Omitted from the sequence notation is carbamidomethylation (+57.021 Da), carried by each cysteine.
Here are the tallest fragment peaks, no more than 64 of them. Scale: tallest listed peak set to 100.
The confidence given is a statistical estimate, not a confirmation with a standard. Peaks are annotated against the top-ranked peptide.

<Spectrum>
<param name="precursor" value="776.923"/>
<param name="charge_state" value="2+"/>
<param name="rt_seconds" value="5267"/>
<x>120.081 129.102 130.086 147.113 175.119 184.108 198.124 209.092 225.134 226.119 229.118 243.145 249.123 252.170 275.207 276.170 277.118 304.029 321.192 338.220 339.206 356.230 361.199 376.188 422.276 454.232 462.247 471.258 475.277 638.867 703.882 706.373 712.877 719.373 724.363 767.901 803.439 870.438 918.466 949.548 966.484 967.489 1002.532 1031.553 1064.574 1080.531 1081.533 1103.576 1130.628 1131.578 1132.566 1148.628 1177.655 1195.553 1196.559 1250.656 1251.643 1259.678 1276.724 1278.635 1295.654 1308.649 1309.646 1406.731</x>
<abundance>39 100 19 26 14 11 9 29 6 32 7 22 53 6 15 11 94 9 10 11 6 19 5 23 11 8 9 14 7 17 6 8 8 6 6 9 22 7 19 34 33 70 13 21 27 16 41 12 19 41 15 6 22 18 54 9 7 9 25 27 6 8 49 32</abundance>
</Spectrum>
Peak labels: 147.113 = y(1) +K, 275.207 = y(2) +K, 422.276 = y(3) +F, 949.548 = y(7), 475.277 = y(7)^2+, 1064.574 = y(8) +D, 1177.655 = y(9) +L, 1276.724 = y(10) +V, 638.867 = y(10)^2+, 277.118 = b(2) +FE, 376.188 = b(3) +V, 1002.532 = b(8), 1131.578 = b(9) +E, 1278.635 = b(10) +F, 1406.731 = b(11) +K, 129.102 = y(1)-H2O, 130.086 = y(1)-NH3, 471.258 = b(4)-H2O, 249.123 = a(2), 1103.576 = a(9), 229.118 = EV internal, 276.170 = FK internal, 120.081 = immonium F
Putative IDs:
* FEVLDLREEFKK (confidence 0.99)
Modifications: none; Bonds covered: 8 of 11; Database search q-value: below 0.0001; From protein: tRNA-specific 2-thiouridylase MnmA (mnmA, A0AAI8MPF5); Position in protein: 60-71; Protein's organism: Helicobacter cinaedi; Observed mass: 1551.831 Da
Looks chimeric with: NKLDNPYMLTWR/2 at m/z 775.89, with 175.119 = y(1), 243.145 = b(2), 356.230 = b(3), 361.199 = y(2), 462.247 = y(3), 706.373 = y(5), 966.484 = y(7), 1080.531 = y(8), 1195.553 = y(9), 1308.649 = y(10)

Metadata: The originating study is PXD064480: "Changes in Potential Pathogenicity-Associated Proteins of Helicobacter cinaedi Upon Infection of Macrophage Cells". The material is from Helicobacter cinaedi CCUG 18818 = ATCC BAA-847. enzyme=trypsin. Acquired on Q Exactive HF.